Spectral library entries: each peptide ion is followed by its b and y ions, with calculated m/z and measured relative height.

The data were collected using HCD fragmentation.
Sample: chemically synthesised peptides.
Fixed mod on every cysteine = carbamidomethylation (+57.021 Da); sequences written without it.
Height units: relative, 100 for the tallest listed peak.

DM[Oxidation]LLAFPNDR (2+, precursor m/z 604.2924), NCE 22
<peaks>
175.119 [2] = y1+
263.070 [48] = b2+
376.154 [66] = b3+
404.189 [1] = y3+
473.261 [2] = y8++
489.238 [36] = b4+
501.242 [54] = y4+
546.779 [2] = y9++
560.275 [29] = b5+
648.310 [65] = y5+
707.343 [17] = b6+
719.347 [100] = y6+
832.431 [46] = y7+
945.515 [33] = y8+
</peaks>

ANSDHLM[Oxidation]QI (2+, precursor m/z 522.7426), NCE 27
<peaks>
132.102 [25] = y1+
186.087 [48] = b2+
260.160 [23] = y2+
273.119 [5] = b3+
393.166 [26] = b7++
407.196 [9] = y3+
457.195 [20] = b8++
487.224 [2] = y8++
525.205 [10] = b5+
638.289 [25] = b6+
657.339 [4] = y5+
772.366 [5] = y6+
785.325 [100] = b7+
859.398 [43] = y7+
913.383 [54] = b8+
973.441 [6] = y8+
</peaks>

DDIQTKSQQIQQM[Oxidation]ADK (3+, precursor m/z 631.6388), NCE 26
<peaks>
147.113 [6] = y1+
231.061 [24] = b2+
262.140 [5] = y2+
344.145 [21] = b3+
425.210 [5] = y7++
472.204 [5] = b4+
522.751 [12] = b9++
579.293 [5] = b10++
608.271 [18] = y5+
660.832 [18] = y11++
701.346 [5] = b6+
711.356 [84] = y12++
736.329 [51] = y6+
775.386 [100] = y13++
831.928 [26] = y14++
849.413 [26] = y7+
916.437 [6] = b8+
977.472 [6] = y8+
1044.496 [16] = b9+
</peaks>

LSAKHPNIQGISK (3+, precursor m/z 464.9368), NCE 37
<peaks>
147.113 [41] = y1+
201.123 [17] = b2+
234.145 [68] = y2+
347.229 [7] = y3+
374.709 [14] = b7++
400.255 [4] = b4+
404.250 [38] = y4+
428.748 [13] = y8++
431.251 [4] = b8++
495.280 [1] = b9++
497.277 [22] = y9++
523.791 [4] = b10++
532.309 [19] = y5+
537.314 [4] = b5+
561.325 [3] = y10++
596.844 [4] = y11++
640.359 [14] = y12++
645.393 [17] = y6+
748.410 [7] = b7+
759.436 [28] = y7+
856.489 [100] = y8+
861.494 [1] = b8+
993.548 [10] = y9+
1046.574 [7] = b10+
</peaks>

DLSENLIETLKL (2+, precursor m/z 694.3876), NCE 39
<peaks>
229.118 [64] = b2+
260.197 [100] = y2+
316.150 [16] = b3+
373.281 [16] = y3+
474.329 [28] = y4+
559.236 [4] = b5+
603.371 [32] = y5+
672.320 [12] = b6+
716.455 [28] = y6+
829.539 [8] = y7+
943.582 [12] = y8+
1159.657 [12] = y10+
</peaks>

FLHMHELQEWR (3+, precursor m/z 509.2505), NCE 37
<peaks>
175.119 [54] = y1+
261.160 [8] = b2+
333.663 [10] = b5++
361.198 [100] = y2+
398.219 [28] = b3+
454.726 [3] = b7++
490.241 [42] = y3+
499.246 [27] = y7++
529.259 [8] = b4+
564.766 [8] = y8++
618.299 [73] = y4+
633.296 [14] = y9++
666.318 [17] = b5+
731.383 [59] = y5+
795.361 [14] = b6+
860.426 [57] = y6+
997.485 [70] = y7+
1128.526 [32] = y8+
</peaks>

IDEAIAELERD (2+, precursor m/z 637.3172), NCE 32
<peaks>
229.118 [73] = b2+
290.146 [14] = y2+
358.161 [42] = b3+
419.188 [12] = y3+
423.222 [1] = y7++
429.198 [54] = b4+
532.273 [24] = y4+
542.282 [3] = b5+
661.315 [28] = y5+
732.352 [100] = y6+
845.436 [42] = y7+
916.473 [25] = y8+
1045.516 [20] = y9+
1160.543 [21] = y10+
</peaks>